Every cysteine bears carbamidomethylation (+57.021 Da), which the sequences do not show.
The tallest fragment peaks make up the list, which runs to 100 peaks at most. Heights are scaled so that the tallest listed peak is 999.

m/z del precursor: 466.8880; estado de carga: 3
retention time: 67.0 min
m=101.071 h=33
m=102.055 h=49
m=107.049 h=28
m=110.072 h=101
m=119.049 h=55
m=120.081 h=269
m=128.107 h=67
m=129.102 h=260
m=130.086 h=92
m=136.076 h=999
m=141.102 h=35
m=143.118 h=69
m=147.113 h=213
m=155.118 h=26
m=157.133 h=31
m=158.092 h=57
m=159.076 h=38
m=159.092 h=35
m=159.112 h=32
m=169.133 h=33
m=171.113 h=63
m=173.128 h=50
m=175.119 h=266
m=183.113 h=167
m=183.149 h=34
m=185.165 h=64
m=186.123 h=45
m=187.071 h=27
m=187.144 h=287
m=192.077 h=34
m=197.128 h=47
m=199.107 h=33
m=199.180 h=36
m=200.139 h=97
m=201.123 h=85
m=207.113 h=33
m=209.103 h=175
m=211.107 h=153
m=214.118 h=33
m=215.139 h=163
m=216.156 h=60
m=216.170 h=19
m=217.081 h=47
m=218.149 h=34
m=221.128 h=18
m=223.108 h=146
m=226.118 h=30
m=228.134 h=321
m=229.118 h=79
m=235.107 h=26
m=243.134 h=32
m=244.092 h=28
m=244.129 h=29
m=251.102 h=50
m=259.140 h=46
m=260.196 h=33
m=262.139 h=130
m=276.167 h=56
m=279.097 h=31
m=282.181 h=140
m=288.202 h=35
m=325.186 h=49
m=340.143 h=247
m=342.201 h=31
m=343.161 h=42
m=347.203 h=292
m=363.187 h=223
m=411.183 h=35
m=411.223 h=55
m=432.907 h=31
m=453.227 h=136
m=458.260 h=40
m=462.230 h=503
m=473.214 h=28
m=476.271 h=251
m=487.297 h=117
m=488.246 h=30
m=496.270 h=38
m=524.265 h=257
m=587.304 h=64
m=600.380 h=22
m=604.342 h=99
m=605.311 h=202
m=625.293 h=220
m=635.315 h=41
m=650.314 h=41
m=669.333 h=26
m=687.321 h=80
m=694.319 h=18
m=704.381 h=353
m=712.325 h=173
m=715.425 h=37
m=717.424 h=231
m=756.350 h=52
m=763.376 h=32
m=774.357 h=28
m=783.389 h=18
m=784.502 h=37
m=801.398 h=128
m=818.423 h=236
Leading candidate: AHMLAYSYDATR [55%]; AHMIAYSYDATR [45%]
Neutral mass: 1397.642 Da
Annotation, taking the likeliest candidate:
136.076 immonium Y
462.230 y4
347.203 y3
175.119 y1
524.265 b5
340.143 b3
625.293 y5
209.103 b2
712.325 y6
223.108 y4-NH3 2+
453.227 b4
110.072 immonium H
687.321 b6
158.092 y1-NH3
276.167 y2
756.350 b7-H2O
259.140 y2-NH3
496.270 a5
774.357 b7
694.319 y6-H2O

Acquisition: Experimental condition: organism: microbial mat metagenome (Epsilon- and Gammaproteobacteria); material: filamentous microbial biofilm; setting: shallow-water marine gas vent, about 3 m depth; extract: total protein, Laemmli buffer and urea, in-gel trypsin digest; method: label-free nanoLC-MS/MS, C18, Q Exactive HF, data-dependent acquisition. The peptides come from proteins digested with trypsin.